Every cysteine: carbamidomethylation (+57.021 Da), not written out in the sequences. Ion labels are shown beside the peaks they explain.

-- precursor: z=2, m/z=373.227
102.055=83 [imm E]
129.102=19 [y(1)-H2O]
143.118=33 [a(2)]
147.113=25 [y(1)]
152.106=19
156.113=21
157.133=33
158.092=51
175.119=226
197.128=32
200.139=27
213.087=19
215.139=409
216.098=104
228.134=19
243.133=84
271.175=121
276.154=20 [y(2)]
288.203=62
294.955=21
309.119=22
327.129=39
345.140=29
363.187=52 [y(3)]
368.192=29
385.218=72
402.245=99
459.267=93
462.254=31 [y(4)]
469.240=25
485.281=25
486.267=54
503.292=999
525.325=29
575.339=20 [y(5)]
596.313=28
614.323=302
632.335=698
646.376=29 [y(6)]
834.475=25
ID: VAIVSEK - 0.90
Modified residues: none | Molecular formula: C33H60N8O11 | Theoretical neutral mass: 744.4382 Da | Share of listed intensity explained: 8% | Bonds covered: 6 of 6 | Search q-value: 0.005

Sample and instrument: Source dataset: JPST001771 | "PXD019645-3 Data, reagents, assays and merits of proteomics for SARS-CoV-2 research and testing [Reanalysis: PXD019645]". Sample conditions: material: cells. Proteolysis was carried out with trypsin. The experiment used Orbitrap Fusion Lumos as its mass spectrometer.